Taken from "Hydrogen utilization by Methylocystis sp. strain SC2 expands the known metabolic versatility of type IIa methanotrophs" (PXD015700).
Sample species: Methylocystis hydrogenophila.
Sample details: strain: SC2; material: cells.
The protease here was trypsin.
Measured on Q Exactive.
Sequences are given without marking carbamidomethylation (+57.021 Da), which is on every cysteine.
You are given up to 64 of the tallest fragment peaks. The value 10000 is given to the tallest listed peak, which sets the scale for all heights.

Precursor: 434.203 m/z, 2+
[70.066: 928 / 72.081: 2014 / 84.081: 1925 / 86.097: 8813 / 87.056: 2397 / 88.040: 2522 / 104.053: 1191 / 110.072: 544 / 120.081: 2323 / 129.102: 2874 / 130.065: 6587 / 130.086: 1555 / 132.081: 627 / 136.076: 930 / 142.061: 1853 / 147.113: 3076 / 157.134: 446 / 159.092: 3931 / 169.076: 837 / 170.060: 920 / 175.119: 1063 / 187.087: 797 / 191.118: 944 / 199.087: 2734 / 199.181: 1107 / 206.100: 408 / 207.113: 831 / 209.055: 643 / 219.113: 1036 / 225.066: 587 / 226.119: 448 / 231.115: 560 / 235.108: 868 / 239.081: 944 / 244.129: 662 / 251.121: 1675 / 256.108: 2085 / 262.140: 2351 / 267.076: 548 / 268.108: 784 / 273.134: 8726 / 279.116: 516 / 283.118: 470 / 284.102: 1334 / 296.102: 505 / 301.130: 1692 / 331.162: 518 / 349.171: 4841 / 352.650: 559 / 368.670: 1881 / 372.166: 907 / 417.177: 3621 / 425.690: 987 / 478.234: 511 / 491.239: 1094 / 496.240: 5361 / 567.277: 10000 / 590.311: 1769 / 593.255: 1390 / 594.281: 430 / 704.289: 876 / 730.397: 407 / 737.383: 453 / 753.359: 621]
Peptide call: NWAFSDK (confidence 99%)
Calculated monoisotopic mass: 866.3923 Da; Explained intensity: 56%; Measured neutral mass: 866.391 Da
Fragment matches:
567.277  y5
273.134  a2
496.240  y4
349.171  y3
159.092  imm. W
147.113  y1
129.102  y1-18
88.040  imm. D
87.056  a1
262.140  y2
120.081  imm. F
84.081  imm. K-17
368.670  y6-17(2+)
301.130  b2
130.086  y1-17
284.102  b2-17
219.113  internal-AF
425.690  precursor-17(2+)
191.118  internal-AF-28
372.166  b3
235.108  internal-FS
207.113  internal-FS-28
244.129  y2-18
753.359  y6
331.162  y3-18
478.234  y4-18
283.118  b2-18